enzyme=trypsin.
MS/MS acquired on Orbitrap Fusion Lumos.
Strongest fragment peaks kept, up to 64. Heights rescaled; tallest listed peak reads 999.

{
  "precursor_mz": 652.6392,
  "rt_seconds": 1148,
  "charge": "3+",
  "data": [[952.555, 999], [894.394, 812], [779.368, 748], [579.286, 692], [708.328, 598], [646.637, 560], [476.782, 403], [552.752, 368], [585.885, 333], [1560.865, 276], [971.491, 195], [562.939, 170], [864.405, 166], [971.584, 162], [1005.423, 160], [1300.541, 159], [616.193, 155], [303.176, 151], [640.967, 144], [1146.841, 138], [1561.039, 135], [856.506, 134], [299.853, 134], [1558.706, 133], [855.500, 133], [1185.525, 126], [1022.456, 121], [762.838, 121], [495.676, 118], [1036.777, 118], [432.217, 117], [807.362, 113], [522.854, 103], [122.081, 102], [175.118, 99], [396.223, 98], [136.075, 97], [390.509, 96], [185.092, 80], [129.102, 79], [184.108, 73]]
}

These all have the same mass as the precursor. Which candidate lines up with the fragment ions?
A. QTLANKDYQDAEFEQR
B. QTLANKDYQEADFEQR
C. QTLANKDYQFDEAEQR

A, sequence QTLANKDYQDAEFEQR.

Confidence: 0.99
Fragment assignments:
- 175.118: y1 +R
- 303.176: y2 +Q
- 432.217: y3 +E
- 579.286: y4 +F
- 708.328: y5 +E
- 779.368: y6 +A
- 894.394: y7 +D
- 1022.456: y8 +Q
- 1185.525: y9 +Y
- 1300.541: y10 +D
- 807.362: y13²⁺ +ANK
- 762.838: b13²⁺
- 1005.423: y8-NH3
- 396.223: b4-H2O
- 646.637: prec-H2O³⁺
- 136.075: imm Y